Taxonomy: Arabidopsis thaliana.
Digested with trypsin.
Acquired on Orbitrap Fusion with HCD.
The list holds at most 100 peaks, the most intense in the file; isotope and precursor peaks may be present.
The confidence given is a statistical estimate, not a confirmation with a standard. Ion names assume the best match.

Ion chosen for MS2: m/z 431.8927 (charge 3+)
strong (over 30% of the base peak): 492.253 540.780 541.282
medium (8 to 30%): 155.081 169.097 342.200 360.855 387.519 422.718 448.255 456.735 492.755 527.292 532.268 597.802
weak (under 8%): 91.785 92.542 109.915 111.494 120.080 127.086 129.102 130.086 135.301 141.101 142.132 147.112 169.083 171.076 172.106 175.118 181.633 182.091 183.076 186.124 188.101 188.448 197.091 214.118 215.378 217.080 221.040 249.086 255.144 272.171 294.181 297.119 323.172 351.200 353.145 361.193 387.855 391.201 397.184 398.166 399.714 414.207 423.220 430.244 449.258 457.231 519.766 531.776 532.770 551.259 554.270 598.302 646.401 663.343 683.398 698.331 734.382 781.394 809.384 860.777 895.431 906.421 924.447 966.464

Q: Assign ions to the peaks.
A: 175.12 [y1] | 272.17 [y2] | 172.11 [y3^2+] | 430.24 [y4] | 527.29 [y5] | 683.40 [y6] | 342.20 [y6^2+] | 399.71 [y7^2+] | 456.74 [y8^2+] | 492.25 [y9^2+] | 540.78 [y10^2+] | 360.86 [y10^3+] | 597.80 [y11^2+] | 214.12 [b2] | 255.14 [y2-17] | 781.39 [y7-17] | 391.20 [y7-17^2+] | 895.43 [y8-17] | 966.46 [y9-17] | 531.78 [y10-18^2+] | 532.27 [y10-17^2+] | 197.09 [b2-17] | 186.12 [a2] | 141.10 [internal PA-28] | 169.10 [internal PA] | 397.18 [internal NPAN] | 398.17 [internal PAND] | 554.27 [internal PANDR] | 361.19 [y10^3+ isotope] | 492.76 [y9^2+ isotope] | 532.77 [y10-17^2+ isotope] | 541.28 [y10^2+ isotope] | 598.30 [y11^2+ isotope]

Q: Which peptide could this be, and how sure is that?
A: VNPANDRPSAPR (prob. 99%)